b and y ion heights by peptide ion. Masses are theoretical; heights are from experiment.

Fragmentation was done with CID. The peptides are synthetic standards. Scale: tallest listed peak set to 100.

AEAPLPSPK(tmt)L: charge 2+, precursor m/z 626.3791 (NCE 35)
201.087 2 b2
272.124 3 b3
369.177 3 b4
385.752 34 y5^2
442.294 2 y6^2
482.261 41 b5
490.821 73 y7^2
526.339 29 y8^2
560.832 7 b9^2
579.314 3 b6
586.413 15 y3
590.861 1 y9^2
666.346 6 b7
673.445 3 y4
770.497 100 y5
883.581 2 y6
980.634 7 y7

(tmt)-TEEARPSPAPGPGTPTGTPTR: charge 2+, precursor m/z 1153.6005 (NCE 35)
331.218 1 b1
373.219 3 y3
460.260 12 b2
474.267 1 y4
531.289 4 y5
569.796 9 y12^2
589.303 22 b3
632.336 3 y6
633.338 1 b10^2
653.841 1 y14^2
660.340 9 b4
661.849 1 b11^2
729.389 14 y7
738.886 1 b13^2
745.884 3 y16^2
789.410 4 b14^2
816.441 23 b5
823.934 4 y17^2
830.437 3 y8
837.936 16 b15^2
859.453 100 y18^2
887.458 3 y9
888.460 3 b16^2
916.971 6 b17^2
923.974 54 y19^2
967.495 12 b18^2
984.511 10 y10
988.495 4 y20^2
1000.526 4 b7
1041.532 4 y11
1066.545 25 b20^2
1097.579 3 b8
1138.585 33 y12
1168.616 13 b9
1265.669 3 b10
1306.675 20 y14
1322.690 10 b11
1393.707 3 y15
1419.743 1 b12
1476.764 6 b13
1490.760 62 y16
1577.812 9 b14
1674.865 1 b15
1717.898 4 y18
1775.913 3 b16
1832.934 3 b17

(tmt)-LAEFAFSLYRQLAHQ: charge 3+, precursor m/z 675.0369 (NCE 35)
284.135 3 y2
343.254 2 b1
355.172 2 y3
414.291 2 b2
458.243 1 y7^2
514.785 2 y8^2
543.334 5 b3
558.301 3 y9^2
596.315 1 y5
631.836 20 y10^2
667.354 2 y11^2
690.402 3 b4
714.398 7 b10^2
740.888 3 y12^2
752.416 1 y6
761.440 6 b5
778.427 7 b11^2
834.969 30 b12^2
840.928 3 y14^2
870.488 100 b13^2
908.508 3 b6
915.480 3 y7
939.017 22 b14^2
995.540 3 b7
1028.564 2 y8
1115.596 2 y9

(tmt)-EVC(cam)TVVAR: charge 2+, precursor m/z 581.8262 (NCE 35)
175.119 24 y1
246.156 5 y2
345.224 6 y3
359.213 53 b1
444.293 8 y4
458.281 28 b2
545.341 13 y5
618.312 17 b3
705.371 38 y6
719.360 45 b4
804.440 82 y7
818.428 100 b5
917.496 89 b6
988.534 67 b7

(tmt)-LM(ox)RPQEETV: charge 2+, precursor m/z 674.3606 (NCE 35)
500.776 40 b6^2
565.297 100 b7^2
615.821 40 b8^2
702.330 20 y6

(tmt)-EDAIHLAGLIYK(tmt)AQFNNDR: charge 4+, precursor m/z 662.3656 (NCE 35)
290.146 1 y2
359.213 2 b1
398.214 46 b5^2
404.189 1 y3
454.756 23 b6^2
474.240 12 b2
490.274 19 b7^2
518.232 2 y4
518.785 25 b8^2
545.277 33 b3
556.640 1 y12^3
575.327 16 b9^2
580.319 1 y13^3
595.022 8 b12^3
611.331 6 y8^2
618.014 5 y14^3
618.701 6 b13^3
631.869 14 b10^2
692.862 25 y9^2
701.395 2 y16^3
710.410 2 b15^3
713.401 3 b11^2
725.074 4 y17^3
748.424 3 b16^3
749.404 25 y10^2
763.417 2 y18^3
786.439 3 b17^3
793.359 4 y6
795.420 6 b5
805.946 13 y11^2
824.781 7 b18^3
834.457 73 y12^2
864.396 4 y7
869.976 100 y13^2
892.030 2 b12^2
908.504 1 b6
926.518 42 y14^2
927.548 19 b13^2
991.577 1 b14^2
995.047 2 y15^2

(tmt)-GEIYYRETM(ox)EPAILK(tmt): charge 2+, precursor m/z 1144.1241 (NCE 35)
376.276 25 y1
489.360 25 y2
770.534 100 y5
899.576 25 y6
936.511 25 y13^2
956.490 50 b14^2
1011.546 25 b6
1517.714 75 b10
1798.888 25 b13
1911.972 25 b14

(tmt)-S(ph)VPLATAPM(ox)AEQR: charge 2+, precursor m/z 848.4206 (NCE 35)
303.178 10 y2
397.169 16 b1
432.220 2 y3
460.219 5 y8^2
496.237 8 b2
503.257 3 y4
600.806 3 y11^2
650.293 1 y5
706.374 15 b4
747.345 31 y6
777.411 22 b5
818.383 25 y7
878.459 2 b6
919.430 18 y8
949.496 8 b7
990.467 14 y9
1103.551 2 y10
1193.584 2 b9
1200.604 100 y11
1264.621 3 b10
1299.673 18 y12
1393.664 6 b11
1521.722 2 b12

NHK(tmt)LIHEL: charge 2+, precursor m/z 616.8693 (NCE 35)
252.109 6 b2
261.145 8 y2
312.689 1 y5^2
361.729 11 b4^2
398.203 43 y3
418.271 11 b5^2
486.801 63 b6^2
491.318 5 y6^2
511.287 11 y4
551.322 100 b7^2
559.848 46 y7^2
609.367 13 b3
624.372 3 y5
722.451 16 b4
835.535 52 b5
972.594 3 b6
981.629 9 y6

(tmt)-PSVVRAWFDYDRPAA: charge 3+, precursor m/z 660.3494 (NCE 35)
258.145 4 y3
384.750 5 b5^2
414.246 21 y4
420.269 2 b6^2
513.323 10 b3
529.273 6 y5
570.759 4 y9^2
586.843 4 b8^2
612.392 8 b4
644.356 100 b9^2
684.328 2 y11^2
692.336 39 y6
725.888 14 b10^2
768.493 2 b5
783.397 69 y13^2
807.363 9 y7
826.913 5 y14^2
839.530 7 b6
861.452 3 b12^2
954.432 8 y8
1140.511 2 y9
1211.548 3 y10

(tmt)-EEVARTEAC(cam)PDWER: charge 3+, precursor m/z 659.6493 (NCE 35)
304.162 1 y2
359.213 2 b1
407.735 5 b5^2
431.679 1 y6^2
458.258 2 b6^2
488.255 6 b2
490.241 35 y3
522.780 10 b7^2
531.719 9 y8^2
558.298 3 b8^2
587.324 6 b3
605.268 2 y4
638.314 44 b9^2
695.812 4 y11^2
702.321 6 y5
744.354 100 b11^2
745.346 27 y12^2
809.868 2 y13^2
837.393 7 b12^2
862.351 2 y6
901.914 23 b13^2
915.510 7 b6
933.388 6 y7
1062.431 1 y8
1163.479 2 y9

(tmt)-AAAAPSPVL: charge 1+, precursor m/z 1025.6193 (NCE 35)
301.207 6 b1
328.223 3 y3
372.244 21 b2
415.255 7 y4
443.282 50 b3
512.308 10 y5
514.319 100 b4
583.345 5 y6
611.371 5 b5
654.382 1 y7
698.403 38 b6
725.419 2 y8
894.525 53 b8